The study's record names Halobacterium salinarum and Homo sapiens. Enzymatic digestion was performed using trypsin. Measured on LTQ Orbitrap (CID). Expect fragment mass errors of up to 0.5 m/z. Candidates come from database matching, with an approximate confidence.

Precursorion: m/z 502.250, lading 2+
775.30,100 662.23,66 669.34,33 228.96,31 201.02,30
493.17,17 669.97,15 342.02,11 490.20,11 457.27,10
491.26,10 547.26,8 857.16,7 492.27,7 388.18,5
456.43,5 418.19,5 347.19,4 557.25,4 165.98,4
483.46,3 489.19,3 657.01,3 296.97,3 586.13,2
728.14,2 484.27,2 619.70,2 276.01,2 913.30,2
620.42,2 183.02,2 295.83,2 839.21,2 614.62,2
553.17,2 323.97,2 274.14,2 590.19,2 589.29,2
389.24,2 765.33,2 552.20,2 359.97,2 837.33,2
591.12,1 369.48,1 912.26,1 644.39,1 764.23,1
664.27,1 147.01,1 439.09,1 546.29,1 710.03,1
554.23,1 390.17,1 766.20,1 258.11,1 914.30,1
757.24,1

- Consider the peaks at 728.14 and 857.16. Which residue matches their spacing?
  That is a gap of 129.02, so it matches glutamate (E) (residue mass 129.04).

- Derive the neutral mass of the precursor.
  Using (m/z − 1.00728) × 2, the mass is 1002.485 Da.

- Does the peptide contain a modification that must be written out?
  No, none.

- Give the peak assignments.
  276.01 [y2] | 347.19 [y3] | 418.19 [y4] | 547.26 [y5] | 662.23 [y6] | 775.30 [y7] | 388.18 [y7²⁺] | 228.96 [b2] | 342.02 [b3] | 457.27 [b4] | 586.13 [b5] | 728.14 [b7] | 857.16 [b8] | 839.21 [b8-H2O] | 201.02 [a2] | 493.17 [prec-H2O²⁺]

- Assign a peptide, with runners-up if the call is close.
  DLLDEAAEK (99%)